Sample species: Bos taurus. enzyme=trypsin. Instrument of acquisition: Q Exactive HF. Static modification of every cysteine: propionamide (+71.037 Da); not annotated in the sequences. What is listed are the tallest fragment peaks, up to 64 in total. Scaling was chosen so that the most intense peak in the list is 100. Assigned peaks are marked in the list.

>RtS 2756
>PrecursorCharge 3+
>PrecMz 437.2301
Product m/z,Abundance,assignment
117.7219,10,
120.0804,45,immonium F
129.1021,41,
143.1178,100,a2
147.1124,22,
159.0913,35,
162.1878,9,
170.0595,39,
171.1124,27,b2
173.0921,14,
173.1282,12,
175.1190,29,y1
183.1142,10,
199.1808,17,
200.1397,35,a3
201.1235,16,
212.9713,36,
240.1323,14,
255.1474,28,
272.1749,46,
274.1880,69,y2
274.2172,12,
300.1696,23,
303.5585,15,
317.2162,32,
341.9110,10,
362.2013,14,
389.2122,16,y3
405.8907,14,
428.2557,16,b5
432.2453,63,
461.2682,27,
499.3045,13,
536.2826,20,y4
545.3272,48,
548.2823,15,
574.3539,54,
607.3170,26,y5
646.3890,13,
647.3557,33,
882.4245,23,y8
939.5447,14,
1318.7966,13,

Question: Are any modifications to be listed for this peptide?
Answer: No, there is none to report.

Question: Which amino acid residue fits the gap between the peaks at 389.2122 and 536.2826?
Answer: The two peaks differ by 147.0704; this matches phenylalanine (F), residue mass 147.0684.

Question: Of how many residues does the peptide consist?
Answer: A total of 13 residues.

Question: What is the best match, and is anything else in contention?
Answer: AVGSISSTAFDVR
P(correct): 99%
Not ruled out: -

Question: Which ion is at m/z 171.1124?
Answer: mz=171.1124; ion=b2; description=the first 2 residues (AV), charge 1+

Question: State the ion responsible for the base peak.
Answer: The m/z 143.1178 peak is a2, meaning the first 2 residues (AV), charge 1+, minus CO.

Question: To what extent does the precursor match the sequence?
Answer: We calculate m/z 437.2297, so the error is +0.8 ppm.

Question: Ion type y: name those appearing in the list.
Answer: y1, y2, y3, y4, y5 and y8.